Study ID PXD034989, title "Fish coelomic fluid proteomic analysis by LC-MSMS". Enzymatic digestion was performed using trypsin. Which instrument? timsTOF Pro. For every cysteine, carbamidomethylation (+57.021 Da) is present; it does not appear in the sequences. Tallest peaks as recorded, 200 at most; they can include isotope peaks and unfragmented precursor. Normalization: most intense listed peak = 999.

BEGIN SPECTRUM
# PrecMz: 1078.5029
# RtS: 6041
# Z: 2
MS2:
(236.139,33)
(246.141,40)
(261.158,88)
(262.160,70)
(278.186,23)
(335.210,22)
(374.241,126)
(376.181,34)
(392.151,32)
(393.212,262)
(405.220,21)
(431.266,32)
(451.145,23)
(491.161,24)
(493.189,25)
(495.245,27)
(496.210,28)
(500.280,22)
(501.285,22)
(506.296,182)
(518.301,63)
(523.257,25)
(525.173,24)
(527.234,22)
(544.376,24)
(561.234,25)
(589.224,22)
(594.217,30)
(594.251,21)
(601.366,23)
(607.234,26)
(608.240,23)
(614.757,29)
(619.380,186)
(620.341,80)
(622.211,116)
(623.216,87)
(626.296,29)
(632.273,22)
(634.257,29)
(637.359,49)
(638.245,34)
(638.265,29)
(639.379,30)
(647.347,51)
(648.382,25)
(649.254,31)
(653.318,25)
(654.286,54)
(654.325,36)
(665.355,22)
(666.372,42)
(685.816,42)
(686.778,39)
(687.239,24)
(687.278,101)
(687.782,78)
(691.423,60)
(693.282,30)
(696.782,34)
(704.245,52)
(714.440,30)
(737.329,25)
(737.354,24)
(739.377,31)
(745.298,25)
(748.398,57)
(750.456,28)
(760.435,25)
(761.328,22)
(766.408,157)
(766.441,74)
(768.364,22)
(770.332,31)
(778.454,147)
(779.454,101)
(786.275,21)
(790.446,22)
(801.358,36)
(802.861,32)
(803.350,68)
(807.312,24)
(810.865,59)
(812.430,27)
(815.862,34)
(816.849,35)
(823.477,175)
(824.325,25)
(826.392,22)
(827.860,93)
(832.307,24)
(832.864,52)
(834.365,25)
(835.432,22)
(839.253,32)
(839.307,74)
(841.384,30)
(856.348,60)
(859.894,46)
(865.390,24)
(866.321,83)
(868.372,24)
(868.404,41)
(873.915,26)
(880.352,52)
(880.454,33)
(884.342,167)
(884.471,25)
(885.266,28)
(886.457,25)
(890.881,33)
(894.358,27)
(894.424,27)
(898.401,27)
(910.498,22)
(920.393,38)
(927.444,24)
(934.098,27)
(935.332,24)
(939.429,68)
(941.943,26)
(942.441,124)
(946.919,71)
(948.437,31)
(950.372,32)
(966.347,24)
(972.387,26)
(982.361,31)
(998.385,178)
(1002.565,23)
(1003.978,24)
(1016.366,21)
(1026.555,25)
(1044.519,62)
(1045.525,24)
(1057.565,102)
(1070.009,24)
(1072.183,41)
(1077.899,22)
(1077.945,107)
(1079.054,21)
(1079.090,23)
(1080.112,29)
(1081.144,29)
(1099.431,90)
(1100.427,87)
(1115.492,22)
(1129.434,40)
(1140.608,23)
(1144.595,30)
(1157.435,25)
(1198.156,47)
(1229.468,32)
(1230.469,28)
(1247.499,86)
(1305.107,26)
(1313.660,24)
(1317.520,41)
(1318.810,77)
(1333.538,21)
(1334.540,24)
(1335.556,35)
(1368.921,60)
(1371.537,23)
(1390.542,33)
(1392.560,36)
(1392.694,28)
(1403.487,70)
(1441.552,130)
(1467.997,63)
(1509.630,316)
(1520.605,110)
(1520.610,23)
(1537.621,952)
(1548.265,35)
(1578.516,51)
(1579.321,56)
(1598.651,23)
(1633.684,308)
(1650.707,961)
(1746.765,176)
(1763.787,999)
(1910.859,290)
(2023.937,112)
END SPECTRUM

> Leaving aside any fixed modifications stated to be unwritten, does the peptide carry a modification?
None to report.

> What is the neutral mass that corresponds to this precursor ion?
By the relation M = (m/z − 1.00728) × 2, M is 2154.991 Da.

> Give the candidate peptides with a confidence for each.
VYDDGGNYNTFSGFLLFIN
Confidence: very strong
Runners-up: none

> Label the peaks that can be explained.
246.141 y2; 261.158 int(FL); 374.241 int(FLL); 376.181 y3-NH3; 393.212 y3; 431.266 int(GFLL); 451.145 int(YDDG); 493.189 b4; 506.296 y4; 589.224 b6-H2O; 607.234 b6; 619.380 y5; 704.245 b7-NH3; 766.441 y6; 823.477 y7; 856.348 a8; 866.321 b8-H2O; 884.342 b8; 910.498 y8; 998.385 b9; 1057.565 y9; 1099.431 b10; 1100.427 b10 M+1; 1140.608 y10-H2O; 1229.468 b11-NH3; 1230.469 b11-NH3 M+1; 1333.538 b12; 1334.540 b12 M+1; 1390.542 b13; 1509.630 a14; 1520.605 b14-NH3; 1537.621 b14; 1633.684 b15-NH3; 1650.707 b15; 1746.765 b16-NH3; 1763.787 b16; 1910.859 b17; 2023.937 b18

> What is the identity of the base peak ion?
The peak at m/z 1763.787 comes from b16, that is, the first 16 residues (VYDDGGNYNTFSGFLL), charge 1+.

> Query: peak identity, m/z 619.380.
The peak at m/z 619.380 is assigned to y5, which represents the last 5 residues (LLFIN), charge 1+.